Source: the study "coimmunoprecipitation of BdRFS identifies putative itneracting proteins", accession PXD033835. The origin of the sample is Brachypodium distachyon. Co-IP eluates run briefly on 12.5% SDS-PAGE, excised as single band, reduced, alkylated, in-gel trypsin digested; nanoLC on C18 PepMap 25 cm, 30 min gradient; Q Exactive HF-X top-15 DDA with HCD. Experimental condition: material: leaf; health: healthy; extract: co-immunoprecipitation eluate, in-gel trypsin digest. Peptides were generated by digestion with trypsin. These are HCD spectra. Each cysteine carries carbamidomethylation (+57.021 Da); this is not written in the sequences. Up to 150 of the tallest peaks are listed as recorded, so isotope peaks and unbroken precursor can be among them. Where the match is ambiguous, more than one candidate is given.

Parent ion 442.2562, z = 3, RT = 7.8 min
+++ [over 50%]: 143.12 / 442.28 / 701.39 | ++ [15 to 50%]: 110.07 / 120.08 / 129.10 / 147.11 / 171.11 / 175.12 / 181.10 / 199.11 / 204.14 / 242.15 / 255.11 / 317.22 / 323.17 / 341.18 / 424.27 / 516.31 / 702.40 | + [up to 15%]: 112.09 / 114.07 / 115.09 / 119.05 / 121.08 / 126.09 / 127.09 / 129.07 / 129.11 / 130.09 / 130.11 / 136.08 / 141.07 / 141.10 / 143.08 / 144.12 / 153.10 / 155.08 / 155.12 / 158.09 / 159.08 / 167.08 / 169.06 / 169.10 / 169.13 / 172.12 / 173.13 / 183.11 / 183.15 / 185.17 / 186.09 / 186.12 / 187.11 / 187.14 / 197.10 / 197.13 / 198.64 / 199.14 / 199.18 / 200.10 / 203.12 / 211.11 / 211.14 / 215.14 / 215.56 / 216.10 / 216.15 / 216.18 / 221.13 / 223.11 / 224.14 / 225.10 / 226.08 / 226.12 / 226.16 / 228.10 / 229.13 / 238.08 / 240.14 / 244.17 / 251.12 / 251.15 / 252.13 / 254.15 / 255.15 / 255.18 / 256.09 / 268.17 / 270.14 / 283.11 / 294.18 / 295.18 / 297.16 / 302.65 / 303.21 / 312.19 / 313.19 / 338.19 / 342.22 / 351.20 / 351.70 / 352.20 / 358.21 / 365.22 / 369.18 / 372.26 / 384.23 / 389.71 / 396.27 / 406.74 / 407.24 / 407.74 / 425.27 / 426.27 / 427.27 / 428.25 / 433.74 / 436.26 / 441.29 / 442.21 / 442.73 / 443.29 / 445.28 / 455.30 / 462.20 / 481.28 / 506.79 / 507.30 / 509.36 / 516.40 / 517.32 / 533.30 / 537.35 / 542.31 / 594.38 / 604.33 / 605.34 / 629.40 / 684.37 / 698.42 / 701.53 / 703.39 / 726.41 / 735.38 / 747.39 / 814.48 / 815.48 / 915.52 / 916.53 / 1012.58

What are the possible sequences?
AVAAPTIPATEKR
Probability correct: 90%

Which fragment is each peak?
175.12 is y1, 303.21 is y2, 533.30 is y4, 701.39 is y6, 351.20 is y6 2+, 814.48 is y7, 407.74 is y7 2+, 915.52 is y8, 1012.58 is y9, 506.79 is y9 2+, 542.31 is y10 2+, 171.11 is b2, 242.15 is b3, 313.19 is b4, 158.09 is y1-NH3, 684.37 is y6-NH3, 153.10 is b2-H2O, 224.14 is b3-H2O, 143.12 is a2, 436.26 is parent-H2O 3+, 240.14 is int(AAP), 252.13 is int(APT-H2O), 270.14 is int(APT), 294.18 is int(PTI-H2O), 312.19 is int(PTI), 341.18 is int(AAPT), 112.09 is R-NH3 immonium, 129.11 is R immonium, 144.12 is a2 isotope, 172.12 is b2 isotope, 295.18 is int(PTI-H2O) isotope, 702.40 is y6 isotope, 815.48 is y7 isotope

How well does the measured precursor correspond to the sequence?
The calculated m/z equals 442.2576; accordingly, the error equals -3.2 ppm.